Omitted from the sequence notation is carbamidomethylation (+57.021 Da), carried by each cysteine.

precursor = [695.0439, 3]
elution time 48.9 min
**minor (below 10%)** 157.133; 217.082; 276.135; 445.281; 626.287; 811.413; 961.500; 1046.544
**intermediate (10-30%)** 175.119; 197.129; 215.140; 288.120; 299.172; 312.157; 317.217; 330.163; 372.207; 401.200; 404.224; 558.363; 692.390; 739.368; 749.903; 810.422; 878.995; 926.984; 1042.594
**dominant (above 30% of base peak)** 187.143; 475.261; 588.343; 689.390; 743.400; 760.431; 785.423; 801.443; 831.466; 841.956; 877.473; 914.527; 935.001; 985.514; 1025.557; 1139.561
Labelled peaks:
175.119,y1+
404.224,y3+
475.261,y4+
588.343,y5+
689.390,y6+
760.431,y7+
831.466,y8+
692.390,y13++
749.903,y14++
785.423,y15++
841.956,y16++
877.473,y17++
935.001,y18++
985.514,y19++
215.140,b2+
330.163,b3+
401.200,b4+
1139.561,b11+
743.400,y7-NH3+
372.207,y7-NH3++
197.129,b2-H2O+
312.157,b3-H2O+
187.143,a2+
217.082,int TD
288.120,int TDA
Top hit: LTDALADRGPEIAATLAQTR [confident]
Calculated mass: 2082.1069 Da
Intensity explained: 70%
Backbone bonds with an ion: 15 of 19
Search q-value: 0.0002
Neutral mass: 2082.110 Da
Order taken from the database: R8-E11, Q18-T19
Looks chimeric with: GGSFQLNELQGLK [z=2] - y3+ 317.217, y5+ 558.363, y7+ 801.443, y8+ 914.527

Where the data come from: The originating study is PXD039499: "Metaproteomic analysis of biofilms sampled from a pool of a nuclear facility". Sample details: organism: biofilm bacterial community (Sphingomonas, Caulobacter, Acidovorax); material: biofilm scraped from pool wall; setting: storage pool for radioactive materials in a nuclear facility. The proteins had been digested by trypsin. The peptides were measured on Q Exactive HF.